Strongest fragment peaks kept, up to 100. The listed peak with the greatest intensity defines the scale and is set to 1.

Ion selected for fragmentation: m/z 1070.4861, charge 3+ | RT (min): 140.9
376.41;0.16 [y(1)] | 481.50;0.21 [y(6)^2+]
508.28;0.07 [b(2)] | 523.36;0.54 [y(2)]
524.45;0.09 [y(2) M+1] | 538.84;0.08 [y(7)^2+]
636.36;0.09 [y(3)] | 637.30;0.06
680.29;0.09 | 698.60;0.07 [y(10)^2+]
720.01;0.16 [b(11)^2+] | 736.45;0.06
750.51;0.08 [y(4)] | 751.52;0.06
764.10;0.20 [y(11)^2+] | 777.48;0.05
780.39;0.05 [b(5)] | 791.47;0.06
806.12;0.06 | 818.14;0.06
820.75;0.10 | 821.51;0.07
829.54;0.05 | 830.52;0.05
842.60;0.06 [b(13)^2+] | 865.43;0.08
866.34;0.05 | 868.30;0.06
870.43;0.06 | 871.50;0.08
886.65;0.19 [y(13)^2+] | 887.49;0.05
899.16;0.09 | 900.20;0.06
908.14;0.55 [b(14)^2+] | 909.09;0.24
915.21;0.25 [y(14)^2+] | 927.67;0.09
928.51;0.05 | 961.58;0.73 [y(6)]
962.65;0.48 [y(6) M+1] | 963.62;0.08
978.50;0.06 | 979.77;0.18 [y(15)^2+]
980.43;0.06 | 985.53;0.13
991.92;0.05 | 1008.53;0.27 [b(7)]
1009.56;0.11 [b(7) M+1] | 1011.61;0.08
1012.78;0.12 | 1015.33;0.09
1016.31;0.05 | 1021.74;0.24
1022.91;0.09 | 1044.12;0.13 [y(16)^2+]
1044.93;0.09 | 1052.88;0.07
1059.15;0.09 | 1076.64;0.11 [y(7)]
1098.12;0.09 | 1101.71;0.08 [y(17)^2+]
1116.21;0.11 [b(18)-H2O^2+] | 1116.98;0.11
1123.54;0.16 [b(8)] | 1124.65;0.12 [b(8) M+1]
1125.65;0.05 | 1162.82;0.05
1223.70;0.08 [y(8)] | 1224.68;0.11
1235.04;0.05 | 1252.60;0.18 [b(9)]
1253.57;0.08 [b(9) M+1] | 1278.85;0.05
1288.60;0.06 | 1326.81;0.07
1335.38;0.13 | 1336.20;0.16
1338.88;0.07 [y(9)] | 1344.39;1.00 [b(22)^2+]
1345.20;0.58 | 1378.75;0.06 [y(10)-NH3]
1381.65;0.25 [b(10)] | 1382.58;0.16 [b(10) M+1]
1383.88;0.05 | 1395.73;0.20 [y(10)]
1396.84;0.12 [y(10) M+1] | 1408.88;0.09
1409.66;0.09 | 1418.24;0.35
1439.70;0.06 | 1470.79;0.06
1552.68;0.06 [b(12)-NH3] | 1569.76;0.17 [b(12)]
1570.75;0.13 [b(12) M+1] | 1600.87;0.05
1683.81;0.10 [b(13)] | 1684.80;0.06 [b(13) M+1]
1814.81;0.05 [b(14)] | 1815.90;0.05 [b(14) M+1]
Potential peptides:
1) [+229.1629]-YDSGQDLDEEGMNMGDFDPNNIFK[+229.1629]: 99%
Modified residues: a TMT 6/10/11-plex tag on the N-terminus and a TMT 6/10/11-plex tag on K24; Monoisotopic mass: 3208.4371 Da; Error: -0.2 ppm; Matched intensity: 61%; Bonds covered: 18 of 23; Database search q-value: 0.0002; Taxon: Homo sapiens; Measured neutral mass: 3208.436 Da

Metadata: The sample originates from Homo sapiens. Digestion enzyme: trypsin. Note that the data were acquired on Orbitrap Fusion with CID fragmentation. Fragment m/z values are accurate only to about 0.5.